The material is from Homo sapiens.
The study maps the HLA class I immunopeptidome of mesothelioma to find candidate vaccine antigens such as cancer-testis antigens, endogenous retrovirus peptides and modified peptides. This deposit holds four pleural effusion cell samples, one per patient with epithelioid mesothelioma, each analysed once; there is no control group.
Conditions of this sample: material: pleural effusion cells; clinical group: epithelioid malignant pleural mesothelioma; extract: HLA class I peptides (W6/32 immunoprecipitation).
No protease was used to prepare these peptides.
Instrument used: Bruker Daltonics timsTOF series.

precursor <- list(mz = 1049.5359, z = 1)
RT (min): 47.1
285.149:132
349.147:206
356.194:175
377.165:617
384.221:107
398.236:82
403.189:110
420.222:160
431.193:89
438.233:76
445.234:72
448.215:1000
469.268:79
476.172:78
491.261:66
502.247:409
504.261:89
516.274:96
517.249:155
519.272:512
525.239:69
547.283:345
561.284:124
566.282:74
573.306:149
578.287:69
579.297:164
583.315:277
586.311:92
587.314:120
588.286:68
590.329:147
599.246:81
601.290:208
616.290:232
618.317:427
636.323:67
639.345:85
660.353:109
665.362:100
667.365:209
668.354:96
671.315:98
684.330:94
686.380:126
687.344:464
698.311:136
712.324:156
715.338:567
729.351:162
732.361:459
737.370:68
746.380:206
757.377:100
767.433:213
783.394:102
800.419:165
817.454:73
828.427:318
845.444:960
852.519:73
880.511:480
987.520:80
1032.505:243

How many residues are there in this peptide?
9 residues.

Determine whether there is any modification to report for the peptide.
Negative.

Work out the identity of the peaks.
448.215,b4
547.283,b5 +V
618.317,b6 +A
732.361,b7 +N
845.444,b8 +L
431.193,b4-NH3
601.290,b6-NH3
715.338,b7-NH3
420.222,a4
590.329,a6
817.454,a8
1032.505,parent-NH3
285.149,int NAV
349.147,int YNA
356.194,int NAVA
398.236,int VANL

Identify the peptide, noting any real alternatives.
VYNAVANLW
Certainty: 0.90
Alternative assignments: none close

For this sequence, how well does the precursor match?
theoretical_mz=1049.5415; error=-5.3 ppm.

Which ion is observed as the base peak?
What appears at m/z 448.215 is b4, namely the first 4 residues (VYNA), charge 1+.